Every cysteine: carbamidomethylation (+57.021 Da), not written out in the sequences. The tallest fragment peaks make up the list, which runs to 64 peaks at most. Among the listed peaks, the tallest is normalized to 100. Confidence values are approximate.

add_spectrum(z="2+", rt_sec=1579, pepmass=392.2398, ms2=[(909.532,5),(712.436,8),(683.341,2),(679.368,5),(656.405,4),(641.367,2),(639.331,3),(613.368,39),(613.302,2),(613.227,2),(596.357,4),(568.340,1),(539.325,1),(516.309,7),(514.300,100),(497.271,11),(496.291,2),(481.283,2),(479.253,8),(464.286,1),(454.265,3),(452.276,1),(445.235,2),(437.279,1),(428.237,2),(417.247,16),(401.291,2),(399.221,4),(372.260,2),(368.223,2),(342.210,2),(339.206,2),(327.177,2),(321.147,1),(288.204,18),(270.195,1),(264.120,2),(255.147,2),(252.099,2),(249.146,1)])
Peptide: AVVPELR - secure, 99%
Calculated monoisotopic mass: 782.4650 Da
Error: +0.0 ppm
Matched intensity: 71%
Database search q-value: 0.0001
Taxon: Flavobacterium johnsoniae
Stretches of unproven order: L6-R7
Peak assignments:
270.195: y2-H2O
288.204: y2
417.247: y3
496.291: y4-H2O
497.271: y4-NH3
514.300: y4
613.368: y5
712.436: y6

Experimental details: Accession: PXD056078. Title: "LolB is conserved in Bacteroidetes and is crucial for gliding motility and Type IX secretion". The sample comes from Flavobacterium johnsoniae. The sample was digested using trypsin. Analysis was carried out on timsTOF Pro.